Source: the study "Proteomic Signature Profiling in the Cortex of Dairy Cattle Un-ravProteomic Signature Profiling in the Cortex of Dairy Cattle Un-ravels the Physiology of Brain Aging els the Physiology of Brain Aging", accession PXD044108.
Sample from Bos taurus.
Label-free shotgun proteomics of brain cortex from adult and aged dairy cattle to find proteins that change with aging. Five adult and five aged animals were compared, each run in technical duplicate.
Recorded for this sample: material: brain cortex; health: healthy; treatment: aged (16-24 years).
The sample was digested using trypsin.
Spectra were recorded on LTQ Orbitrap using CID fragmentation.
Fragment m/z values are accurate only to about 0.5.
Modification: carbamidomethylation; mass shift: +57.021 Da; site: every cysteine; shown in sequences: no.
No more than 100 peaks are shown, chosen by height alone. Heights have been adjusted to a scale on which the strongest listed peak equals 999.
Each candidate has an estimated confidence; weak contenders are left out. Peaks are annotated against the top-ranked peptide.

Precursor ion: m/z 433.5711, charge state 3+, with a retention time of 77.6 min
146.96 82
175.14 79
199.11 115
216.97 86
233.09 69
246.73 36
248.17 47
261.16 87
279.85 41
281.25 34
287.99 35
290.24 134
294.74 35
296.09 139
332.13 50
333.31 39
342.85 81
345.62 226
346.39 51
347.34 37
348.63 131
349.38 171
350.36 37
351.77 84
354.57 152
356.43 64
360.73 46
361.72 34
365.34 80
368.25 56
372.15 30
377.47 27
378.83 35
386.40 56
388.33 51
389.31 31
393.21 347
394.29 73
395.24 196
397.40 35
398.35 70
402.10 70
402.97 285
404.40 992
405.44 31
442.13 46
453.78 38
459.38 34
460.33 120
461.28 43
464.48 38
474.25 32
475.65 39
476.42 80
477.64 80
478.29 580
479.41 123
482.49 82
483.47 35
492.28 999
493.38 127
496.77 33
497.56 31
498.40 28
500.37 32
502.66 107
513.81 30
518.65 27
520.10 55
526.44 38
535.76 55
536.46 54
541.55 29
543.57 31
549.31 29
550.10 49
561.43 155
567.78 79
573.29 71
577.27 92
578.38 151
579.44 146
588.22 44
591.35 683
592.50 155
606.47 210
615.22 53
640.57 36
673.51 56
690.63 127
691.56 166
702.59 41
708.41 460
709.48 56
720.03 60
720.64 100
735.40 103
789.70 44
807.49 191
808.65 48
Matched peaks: 248.17 y2, 349.38 y3, 478.29 y4, 591.35 y5, 360.73 y6^2+, 807.49 y7, 404.40 y7^2+, 453.78 y8^2+, 393.21 b4, 492.28 b5, 290.24 b6^2+, 708.41 b7, 354.57 b7^2+, 350.36 y3 isotope, 394.29 b4 isotope, 479.41 y4 isotope, 493.38 b5 isotope, 592.50 y5 isotope, 709.48 b7 isotope, 808.65 y7 isotope
Candidate: HAALVSELETTK
Match confidence: confident, 99%
Molecular formula: C56H95N15O20
Calculated mass: 1297.6878 Da
Explained intensity: 49%
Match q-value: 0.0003
Order taken from the database: H1-L4, T11-K12